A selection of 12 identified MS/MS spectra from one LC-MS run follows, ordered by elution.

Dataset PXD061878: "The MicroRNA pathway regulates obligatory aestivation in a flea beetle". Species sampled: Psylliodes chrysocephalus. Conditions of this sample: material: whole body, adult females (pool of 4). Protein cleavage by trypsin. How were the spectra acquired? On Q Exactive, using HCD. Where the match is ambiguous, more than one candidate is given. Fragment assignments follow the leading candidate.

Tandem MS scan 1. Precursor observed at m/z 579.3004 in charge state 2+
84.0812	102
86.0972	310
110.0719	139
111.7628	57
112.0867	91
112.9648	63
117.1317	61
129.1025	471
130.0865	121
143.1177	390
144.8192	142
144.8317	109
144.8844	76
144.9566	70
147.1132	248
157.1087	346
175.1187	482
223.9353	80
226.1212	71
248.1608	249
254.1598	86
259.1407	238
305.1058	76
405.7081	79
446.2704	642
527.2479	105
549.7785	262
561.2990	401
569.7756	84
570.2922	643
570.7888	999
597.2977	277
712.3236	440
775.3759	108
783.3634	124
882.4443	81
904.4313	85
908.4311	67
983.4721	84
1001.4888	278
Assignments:
112.0867,immonium R-NH3
157.1087,y1-H2O
175.1187,y1
254.1598,b2
259.1407,y2-NH3
446.2704,y4
561.2990,y5
570.2922,precursor-H2O^2+
570.7888,precursor-NH3^2+
597.2977,b5
712.3236,b6
783.3634,b7
904.4313,y8
983.4721,b9
1001.4888,y9
Match: RPEVDDAVTR
Estimated confidence: very high
Lower-ranked matches: n/a
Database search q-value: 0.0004

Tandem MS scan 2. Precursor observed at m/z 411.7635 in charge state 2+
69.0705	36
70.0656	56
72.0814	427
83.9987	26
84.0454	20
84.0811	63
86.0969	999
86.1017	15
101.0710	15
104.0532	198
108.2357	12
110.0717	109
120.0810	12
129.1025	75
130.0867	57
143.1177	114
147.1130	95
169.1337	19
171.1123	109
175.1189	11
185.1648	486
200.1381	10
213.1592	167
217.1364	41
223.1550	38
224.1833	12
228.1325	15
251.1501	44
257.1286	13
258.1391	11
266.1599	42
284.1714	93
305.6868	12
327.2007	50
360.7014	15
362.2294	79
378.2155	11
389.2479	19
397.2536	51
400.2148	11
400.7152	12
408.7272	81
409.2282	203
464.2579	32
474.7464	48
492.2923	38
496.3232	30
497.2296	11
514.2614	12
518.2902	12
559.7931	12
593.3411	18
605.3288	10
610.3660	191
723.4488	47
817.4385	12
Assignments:
72.0814,immonium V
84.0811,immonium K-NH3
86.0969,immonium L/I
110.0717,immonium H
129.1025,y1-H2O
130.0867,y1-NH3
147.1130,y1
185.1648,a2
200.1381,internal LN-CO
213.1592,b2
223.1550,internal LH-CO
228.1325,internal LN
251.1501,internal LH
266.1599,y2-H2O
284.1714,y2
305.6868,y5^2+
327.2007,b3
362.2294,y6^2+
397.2536,y3
464.2579,internal NVLH
496.3232,y4
593.3411,y5-NH3
610.3660,y5
723.4488,y6
Match: VLNVLHK
Estimated confidence: very high
Lower-ranked matches: n/a
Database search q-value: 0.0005

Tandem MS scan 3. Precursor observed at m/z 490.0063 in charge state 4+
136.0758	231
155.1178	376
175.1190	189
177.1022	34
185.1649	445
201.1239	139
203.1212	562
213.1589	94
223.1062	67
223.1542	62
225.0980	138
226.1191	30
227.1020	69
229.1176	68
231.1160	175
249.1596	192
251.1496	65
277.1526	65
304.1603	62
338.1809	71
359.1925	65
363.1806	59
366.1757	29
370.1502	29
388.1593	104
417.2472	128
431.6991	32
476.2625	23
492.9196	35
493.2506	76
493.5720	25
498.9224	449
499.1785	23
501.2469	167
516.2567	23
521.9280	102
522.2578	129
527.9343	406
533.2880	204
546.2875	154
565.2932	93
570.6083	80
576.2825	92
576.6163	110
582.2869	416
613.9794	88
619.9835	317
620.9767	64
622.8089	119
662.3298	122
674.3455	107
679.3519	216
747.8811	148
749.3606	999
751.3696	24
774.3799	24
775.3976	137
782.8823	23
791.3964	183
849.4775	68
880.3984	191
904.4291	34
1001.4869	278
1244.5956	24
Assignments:
136.0758,immonium Y
175.1190,y1
185.1649,a2
201.1239,internal ID-CO
213.1589,b2
223.1542,internal HI-CO
225.0980,internal SH
227.1020,internal PE
229.1176,internal ID
249.1596,internal LY-CO
251.1496,internal HI
277.1526,internal LY
304.1603,y2
338.1809,internal SHI
366.1757,internal HID
370.1502,internal YSH-H2O
388.1593,internal YSH
417.2472,y3
498.9224,y12^3+
501.2469,y8^2+
527.9343,y13^3+
546.2875,y4
565.2932,y9^2+
582.2869,y14^3+
619.9835,y15^3+
622.8089,y10^2+
674.3455,y5
679.3519,y11^2+
747.8811,y12^2+
775.3976,y6
782.8823,y13-NH3^2+
791.3964,y13^2+
904.4291,y7
1001.4869,y8
1244.5956,y10
Match: VLYSHIDKPETQEIER
Estimated confidence: very high
Lower-ranked matches: n/a
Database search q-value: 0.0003

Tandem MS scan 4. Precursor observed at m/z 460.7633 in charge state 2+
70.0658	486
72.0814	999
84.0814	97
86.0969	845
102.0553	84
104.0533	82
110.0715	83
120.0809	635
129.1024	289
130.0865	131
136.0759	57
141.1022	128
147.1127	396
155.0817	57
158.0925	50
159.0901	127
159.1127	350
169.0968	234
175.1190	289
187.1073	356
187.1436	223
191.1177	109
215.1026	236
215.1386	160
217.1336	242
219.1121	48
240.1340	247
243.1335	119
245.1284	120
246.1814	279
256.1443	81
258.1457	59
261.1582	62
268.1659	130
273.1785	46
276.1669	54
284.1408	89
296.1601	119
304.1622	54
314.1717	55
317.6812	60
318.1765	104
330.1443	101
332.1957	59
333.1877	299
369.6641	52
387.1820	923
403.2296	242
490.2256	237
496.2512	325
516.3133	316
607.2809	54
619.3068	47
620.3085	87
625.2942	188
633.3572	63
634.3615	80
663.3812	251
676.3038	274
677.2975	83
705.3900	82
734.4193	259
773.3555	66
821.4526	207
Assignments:
72.0814,immonium V
86.0969,immonium L/I
102.0553,immonium E
120.0809,immonium F
158.0925,y1-NH3
159.1127,a2
169.0968,b2-H2O
175.1190,y1
187.1073,b2
191.1177,internal AF-CO
219.1121,internal AF
240.1340,b3-H2O
258.1457,b3
261.1582,internal FI
304.1622,y2
332.1957,y5^2+
403.2296,y3
516.3133,y4
663.3812,y5
734.4193,y6
821.4526,y7
Match: VSAFIVER
Estimated confidence: very high
Lower-ranked matches: n/a
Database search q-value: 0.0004

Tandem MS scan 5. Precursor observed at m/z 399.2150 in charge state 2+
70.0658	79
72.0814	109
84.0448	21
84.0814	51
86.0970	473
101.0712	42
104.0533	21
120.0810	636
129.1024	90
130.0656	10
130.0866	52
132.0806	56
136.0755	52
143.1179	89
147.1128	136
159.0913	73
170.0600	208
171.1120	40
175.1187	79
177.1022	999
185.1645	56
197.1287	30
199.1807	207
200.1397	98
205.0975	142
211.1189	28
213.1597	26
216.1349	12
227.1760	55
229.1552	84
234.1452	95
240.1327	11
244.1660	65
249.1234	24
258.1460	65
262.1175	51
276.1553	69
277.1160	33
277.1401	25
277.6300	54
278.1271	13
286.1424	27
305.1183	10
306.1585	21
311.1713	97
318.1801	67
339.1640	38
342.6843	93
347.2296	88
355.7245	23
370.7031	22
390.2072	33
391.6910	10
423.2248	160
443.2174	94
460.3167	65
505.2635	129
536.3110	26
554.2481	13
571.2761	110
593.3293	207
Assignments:
84.0448,immonium E-H2O
84.0814,immonium K-NH3
86.0970,immonium L/I
120.0810,immonium F
129.1024,y1-H2O
130.0866,y1-NH3
143.1179,internal GI-CO
147.1128,y1
171.1120,internal GI
177.1022,a2
205.0975,b2
249.1234,internal FE-CO
258.1460,y2-H2O
262.1175,b3
276.1553,y2
277.1160,internal FE
318.1801,internal FGI
370.7031,y6^2+
390.2072,precursor-H2O^2+
423.2248,y3
536.3110,y4
593.3293,y5
Match: GFGIFEK
Estimated confidence: very high
Lower-ranked matches: n/a
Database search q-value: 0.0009

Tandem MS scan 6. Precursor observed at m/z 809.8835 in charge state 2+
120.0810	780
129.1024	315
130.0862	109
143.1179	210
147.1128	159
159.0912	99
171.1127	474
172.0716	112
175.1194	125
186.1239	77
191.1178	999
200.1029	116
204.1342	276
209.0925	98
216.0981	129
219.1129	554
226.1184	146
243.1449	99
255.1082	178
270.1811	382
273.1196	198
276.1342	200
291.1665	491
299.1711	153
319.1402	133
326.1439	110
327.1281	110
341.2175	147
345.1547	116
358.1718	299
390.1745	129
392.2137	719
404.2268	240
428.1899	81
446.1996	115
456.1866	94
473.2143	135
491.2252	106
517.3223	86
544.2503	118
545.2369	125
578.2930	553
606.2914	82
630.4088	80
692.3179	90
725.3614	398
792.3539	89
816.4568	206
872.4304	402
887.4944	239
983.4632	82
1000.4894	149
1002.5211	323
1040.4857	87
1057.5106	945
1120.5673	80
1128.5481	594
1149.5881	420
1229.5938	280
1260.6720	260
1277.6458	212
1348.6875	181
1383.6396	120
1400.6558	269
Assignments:
120.0810,immonium F
129.1024,y1-H2O
130.0862,y1-NH3
147.1128,y1
159.0912,immonium W
172.0716,internal GN
186.1239,y2-H2O
191.1178,a2
204.1342,y2
216.0981,internal NT
219.1129,b2
255.1082,internal GNT-H2O
273.1196,internal GNT
276.1342,b3
291.1665,y3
319.1402,internal FGN
358.1718,internal TAGQ
390.1745,b4
392.2137,y4
473.2143,b5-H2O
491.2252,b5
544.2503,b6-H2O
545.2369,b6-NH3
578.2930,y5
606.2914,y11-H2O^2+
692.3179,y13-NH3^2+
725.3614,y6
872.4304,y7
983.4632,y8-NH3
1000.4894,y8
1040.4857,y9-NH3
1057.5106,y9
1128.5481,y10
1229.5938,y11
1383.6396,y13-NH3
1400.6558,y13
Match: AFGNTAGQFFWTSGK
Estimated confidence: very high
Lower-ranked matches: n/a
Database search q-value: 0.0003
Looks chimeric with: AVVAQFDAGELITQR, 2+, precursor 809.43. Ions: b2 171.1127, y1 175.1194, b3 270.1811, b4 341.2175, y3 404.2268, y7 816.4568, y8 887.4944, y9 1002.5211, y10 1149.5881, y11 1277.6458, y12 1348.6875

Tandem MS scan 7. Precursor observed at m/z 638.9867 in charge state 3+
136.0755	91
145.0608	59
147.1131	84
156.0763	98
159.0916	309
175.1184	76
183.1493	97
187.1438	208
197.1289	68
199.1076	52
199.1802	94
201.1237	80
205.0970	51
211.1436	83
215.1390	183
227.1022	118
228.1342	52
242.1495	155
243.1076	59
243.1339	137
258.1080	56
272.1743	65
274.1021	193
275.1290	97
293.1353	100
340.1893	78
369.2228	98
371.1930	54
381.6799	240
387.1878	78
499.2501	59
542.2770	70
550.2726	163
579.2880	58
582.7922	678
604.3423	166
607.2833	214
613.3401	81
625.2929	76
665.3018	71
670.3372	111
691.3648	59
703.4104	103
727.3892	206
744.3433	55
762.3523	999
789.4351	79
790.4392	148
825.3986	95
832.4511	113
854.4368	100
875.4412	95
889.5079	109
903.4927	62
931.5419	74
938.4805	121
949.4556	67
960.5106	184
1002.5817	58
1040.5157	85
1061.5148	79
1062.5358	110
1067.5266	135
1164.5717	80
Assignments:
156.0763,y1
159.0916,immonium W
228.1342,internal LGG
242.1495,b3
243.1076,internal GGQ
258.1080,internal EGA
274.1021,internal DTG
293.1353,y2
371.1930,b4
381.6799,y7^2+
499.2501,b6
550.2726,y5
607.2833,internal PDTGVH
665.3018,y6
744.3433,y7-H2O
762.3523,y7
854.4368,b10
875.4412,y8
1040.5157,b11
1061.5148,y9
Match: GALEGALGGQWIPDTGVHH
Estimated confidence: very high
Lower-ranked matches: n/a
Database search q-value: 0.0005

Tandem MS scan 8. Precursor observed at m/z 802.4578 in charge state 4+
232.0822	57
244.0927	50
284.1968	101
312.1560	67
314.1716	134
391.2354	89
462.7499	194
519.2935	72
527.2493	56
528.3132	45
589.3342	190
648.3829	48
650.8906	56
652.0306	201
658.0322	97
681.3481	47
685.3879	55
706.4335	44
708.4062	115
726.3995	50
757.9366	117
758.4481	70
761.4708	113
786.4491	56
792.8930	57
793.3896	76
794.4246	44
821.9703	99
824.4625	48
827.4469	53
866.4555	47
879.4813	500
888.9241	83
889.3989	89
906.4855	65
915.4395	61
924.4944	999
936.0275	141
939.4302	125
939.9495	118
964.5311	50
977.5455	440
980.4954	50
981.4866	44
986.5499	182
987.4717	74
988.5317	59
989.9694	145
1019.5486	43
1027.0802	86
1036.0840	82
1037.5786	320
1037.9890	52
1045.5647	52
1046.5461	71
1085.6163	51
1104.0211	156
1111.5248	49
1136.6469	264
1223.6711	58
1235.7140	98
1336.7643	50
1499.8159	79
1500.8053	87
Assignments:
244.0927,internal GAD
284.1968,b3
391.2354,y3
462.7499,y8^2+
519.2935,y9^2+
527.2493,internal PSNID
589.3342,y5
648.3829,b6
650.8906,b12^2+
658.0322,b19^3+
708.4062,b13^2+
726.3995,y6
757.9366,b14^2+
761.4708,b7
786.4491,b15^2+
821.9703,b16^2+
827.4469,y7
879.4813,b17^2+
906.4855,y8-H2O
924.4944,y8
936.0275,b18^2+
977.5455,b19-H2O^2+
986.5499,b19^2+
1027.0802,b20-H2O^2+
1036.0840,b20^2+
1037.5786,y9
1085.6163,b21^2+
1136.6469,y10
1223.6711,y23^2+
1235.7140,y11
1336.7643,y12
Match: GLILHNIKPSNIDVGADLTVVLPTHPTPFK
Estimated confidence: very high
Lower-ranked matches: n/a
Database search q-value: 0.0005

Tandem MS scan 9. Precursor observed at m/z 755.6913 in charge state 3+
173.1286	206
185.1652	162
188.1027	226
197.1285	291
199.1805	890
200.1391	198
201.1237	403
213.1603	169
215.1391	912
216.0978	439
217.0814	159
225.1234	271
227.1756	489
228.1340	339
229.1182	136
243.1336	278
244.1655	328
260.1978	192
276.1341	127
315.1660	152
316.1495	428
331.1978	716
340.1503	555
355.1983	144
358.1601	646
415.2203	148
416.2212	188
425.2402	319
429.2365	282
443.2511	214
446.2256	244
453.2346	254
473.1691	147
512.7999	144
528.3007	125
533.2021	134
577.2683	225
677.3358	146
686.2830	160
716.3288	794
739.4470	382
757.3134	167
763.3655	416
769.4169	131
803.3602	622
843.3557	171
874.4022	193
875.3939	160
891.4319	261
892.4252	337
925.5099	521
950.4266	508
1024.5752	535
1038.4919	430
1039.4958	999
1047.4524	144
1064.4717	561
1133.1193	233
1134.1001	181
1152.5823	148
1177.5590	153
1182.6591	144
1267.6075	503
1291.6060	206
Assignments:
188.1027,a2
216.0978,b2
244.1655,y2
315.1660,internal SIN
355.1983,y3-H2O
473.1691,internal PMDE
533.2021,b5
686.2830,b7-NH3
716.3288,y6
757.3134,b8-NH3
803.3602,y7
950.4266,y8
1047.4524,y9-NH3
1064.4717,y9
1177.5590,y10
1291.6060,y11
Match: NTMGEVAASINLNFSPMDEPK
Estimated confidence: high
Lower-ranked matches: n/a
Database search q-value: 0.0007
Looks chimeric with: EIDIFQSVMDPSK, 2+, precursor 754.87. Ions: b2 243.1336, y3 331.1978, b3 358.1601, y4 446.2256, y5 577.2683, y7 763.3655, y9 1038.4919

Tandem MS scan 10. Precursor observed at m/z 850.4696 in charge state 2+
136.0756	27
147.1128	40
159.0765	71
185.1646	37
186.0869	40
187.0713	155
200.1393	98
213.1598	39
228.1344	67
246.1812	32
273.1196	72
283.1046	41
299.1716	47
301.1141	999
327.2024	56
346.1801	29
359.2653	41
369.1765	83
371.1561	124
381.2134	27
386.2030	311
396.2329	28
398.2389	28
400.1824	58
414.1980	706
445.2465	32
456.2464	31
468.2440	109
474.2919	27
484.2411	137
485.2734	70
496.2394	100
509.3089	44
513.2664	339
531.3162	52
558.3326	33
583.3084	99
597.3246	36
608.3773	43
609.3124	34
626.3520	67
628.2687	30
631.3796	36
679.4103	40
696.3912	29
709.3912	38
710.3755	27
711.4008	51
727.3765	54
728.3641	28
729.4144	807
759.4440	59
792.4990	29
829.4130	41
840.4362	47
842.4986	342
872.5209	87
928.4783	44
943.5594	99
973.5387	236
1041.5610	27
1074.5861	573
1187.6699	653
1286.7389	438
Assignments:
147.1128,y1
159.0765,a2
185.1646,internal IV-CO
186.0869,internal AN
187.0713,b2
200.1393,internal NI-CO
213.1598,internal IV
228.1344,internal NI
246.1812,y2
273.1196,a3
283.1046,b3-H2O
299.1716,internal ANI
301.1141,b3
327.2024,internal NIV
346.1801,internal ITM
359.2653,y3
371.1561,internal PTGD
386.2030,a4
398.2389,internal ANIV
414.1980,b4
445.2465,internal VITM
474.2919,y4
484.2411,internal PTGDI
485.2734,a5
496.2394,b5-NH3
513.2664,b5
531.3162,y5
583.3084,internal PTGDIV
626.3520,b6
709.3912,b7-H2O
710.3755,b7-NH3
711.4008,y7-H2O
729.4144,y7
840.4362,b8-H2O
842.4986,y8
973.5387,y9
1074.5861,y10
1187.6699,y11
1286.7389,y12
Match: DANIVITMLPTGDIVK
Estimated confidence: very high
Lower-ranked matches: n/a
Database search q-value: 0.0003

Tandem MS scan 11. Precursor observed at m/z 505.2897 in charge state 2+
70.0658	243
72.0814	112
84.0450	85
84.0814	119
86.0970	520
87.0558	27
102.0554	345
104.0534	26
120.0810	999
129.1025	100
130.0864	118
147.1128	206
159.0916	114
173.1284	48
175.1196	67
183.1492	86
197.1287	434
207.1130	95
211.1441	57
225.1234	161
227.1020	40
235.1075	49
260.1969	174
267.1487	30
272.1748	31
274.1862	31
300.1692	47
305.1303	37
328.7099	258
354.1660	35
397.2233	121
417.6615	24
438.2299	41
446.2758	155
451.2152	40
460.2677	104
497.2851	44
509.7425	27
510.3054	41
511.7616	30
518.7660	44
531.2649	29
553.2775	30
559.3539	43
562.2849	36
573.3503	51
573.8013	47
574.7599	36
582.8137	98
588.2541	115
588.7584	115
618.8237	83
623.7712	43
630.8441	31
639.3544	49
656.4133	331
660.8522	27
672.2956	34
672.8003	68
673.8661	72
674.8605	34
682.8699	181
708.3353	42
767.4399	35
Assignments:
70.0658,immonium P
84.0450,a1
84.0814,immonium K-NH3
86.0970,immonium L/I
102.0554,immonium E
129.1025,y1-H2O
130.0864,y1-NH3
147.1128,y1
159.0916,immonium W
183.1492,internal PL-CO
197.1287,a2
207.1130,b2-H2O
211.1441,internal PL
225.1234,b2
227.1020,internal EP
260.1969,y2
272.1748,internal LW-CO
300.1692,internal LW
328.7099,y5^2+
354.1660,b3
397.2233,internal PLW
446.2758,y3
451.2152,b4
510.3054,internal PLWL
656.4133,y5
767.4399,y6-H2O
Match: [-17.0265]-QLEPLWLK
Estimated confidence: very high
Lower-ranked matches: n/a
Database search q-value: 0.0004

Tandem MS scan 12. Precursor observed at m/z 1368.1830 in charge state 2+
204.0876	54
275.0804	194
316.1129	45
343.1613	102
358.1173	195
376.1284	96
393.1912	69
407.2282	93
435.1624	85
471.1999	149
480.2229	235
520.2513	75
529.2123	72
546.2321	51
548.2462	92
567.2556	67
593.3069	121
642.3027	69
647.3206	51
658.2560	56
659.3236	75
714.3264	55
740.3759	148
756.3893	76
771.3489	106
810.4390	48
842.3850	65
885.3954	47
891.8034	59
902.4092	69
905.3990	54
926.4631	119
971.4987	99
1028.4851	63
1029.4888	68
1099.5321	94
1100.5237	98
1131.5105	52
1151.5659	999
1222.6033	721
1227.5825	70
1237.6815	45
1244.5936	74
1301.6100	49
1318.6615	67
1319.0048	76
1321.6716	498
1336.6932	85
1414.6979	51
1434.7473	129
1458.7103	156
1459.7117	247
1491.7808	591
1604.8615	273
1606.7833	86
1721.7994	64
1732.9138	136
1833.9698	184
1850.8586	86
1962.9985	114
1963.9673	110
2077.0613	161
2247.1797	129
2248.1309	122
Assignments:
275.0804,b2
358.1173,b3-H2O
376.1284,b3
393.1912,y3
471.1999,b4-H2O
480.2229,y4
529.2123,b5-NH3
546.2321,b5
593.3069,y5
659.3236,b6
740.3759,y6
902.4092,b8
926.4631,y7
1131.5105,b10
1151.5659,y9
1222.6033,y10
1244.5936,b11
1301.6100,b12
1321.6716,y11
1414.6979,b13
1434.7473,y12
1491.7808,y13
1604.8615,y14
1732.9138,y15
1833.9698,y16
1962.9985,y17
2077.0613,y18
Match: NC[+57.0215]TIGLNETQLGIVAPQWFISSMR
Estimated confidence: very high
Lower-ranked matches: n/a
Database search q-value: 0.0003